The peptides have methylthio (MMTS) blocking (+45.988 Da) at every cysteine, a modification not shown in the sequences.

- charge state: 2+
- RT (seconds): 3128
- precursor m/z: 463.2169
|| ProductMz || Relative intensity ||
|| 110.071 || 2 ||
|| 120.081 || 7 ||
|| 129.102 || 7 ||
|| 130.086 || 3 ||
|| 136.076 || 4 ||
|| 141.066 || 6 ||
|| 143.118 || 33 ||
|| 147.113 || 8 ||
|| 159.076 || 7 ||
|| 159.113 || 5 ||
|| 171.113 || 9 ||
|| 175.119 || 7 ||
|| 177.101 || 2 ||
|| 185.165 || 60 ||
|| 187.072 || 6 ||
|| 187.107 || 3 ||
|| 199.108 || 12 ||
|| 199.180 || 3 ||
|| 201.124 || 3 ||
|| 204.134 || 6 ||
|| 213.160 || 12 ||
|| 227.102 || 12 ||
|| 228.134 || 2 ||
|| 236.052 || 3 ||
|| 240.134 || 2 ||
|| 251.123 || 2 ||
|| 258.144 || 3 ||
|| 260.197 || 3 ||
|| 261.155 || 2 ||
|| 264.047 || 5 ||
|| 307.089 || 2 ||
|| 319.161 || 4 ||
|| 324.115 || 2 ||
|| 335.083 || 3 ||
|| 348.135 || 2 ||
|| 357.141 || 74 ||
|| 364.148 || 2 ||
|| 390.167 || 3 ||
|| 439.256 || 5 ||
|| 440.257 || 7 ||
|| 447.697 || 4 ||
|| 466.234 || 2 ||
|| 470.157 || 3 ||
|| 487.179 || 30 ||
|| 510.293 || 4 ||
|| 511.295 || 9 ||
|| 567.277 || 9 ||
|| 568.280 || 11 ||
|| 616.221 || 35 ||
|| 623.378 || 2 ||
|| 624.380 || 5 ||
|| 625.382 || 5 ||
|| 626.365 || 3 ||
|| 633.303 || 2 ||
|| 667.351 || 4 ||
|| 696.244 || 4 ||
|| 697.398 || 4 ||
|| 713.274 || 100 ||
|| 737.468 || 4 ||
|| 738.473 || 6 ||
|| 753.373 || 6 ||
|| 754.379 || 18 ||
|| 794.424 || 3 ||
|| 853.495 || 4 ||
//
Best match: VIPEYCR 99%
Mods: only the fixed ones; Precursor mass error: -0.5 ppm; Explained intensity: 59%; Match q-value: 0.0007; Organism: Rattus norvegicus; Order not shown by the fragments: V1-I2
Interpreted peaks: y(1) (175.119) | y(2) (324.115) | y(3) (487.179) | y(4) (616.221) | y(5) (713.274) | y(5)²⁺ (357.141) | b(2) (213.160) | b(4) (439.256) | y(2)-NH3 (307.089) | y(3)-NH3 (470.157) | y(5)-NH3 (696.244) | y(5)-H2O²⁺ (348.135) | a(2) (185.165) | internal-PE-CO (199.108) | internal-PE (227.102) | internal-PEY (390.167) | Y immonium (136.076)
Likely interfering peptide: GLSVTFDGK (2+), giving y(1) (147.113) | b(2) (171.113) | y(2) (204.134) | b(3) (258.144) | y(3) (319.161) | y(5) (567.277) | y(7) (753.373)

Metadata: Biological source: Rattus norvegicus. Sample details: strain: BXH6 recombinant inbred; material: liver; genotype: wild type. The protease used was trypsin. The instrument in this experiment was Orbitrap Exploris 480; ions were fragmented by HCD.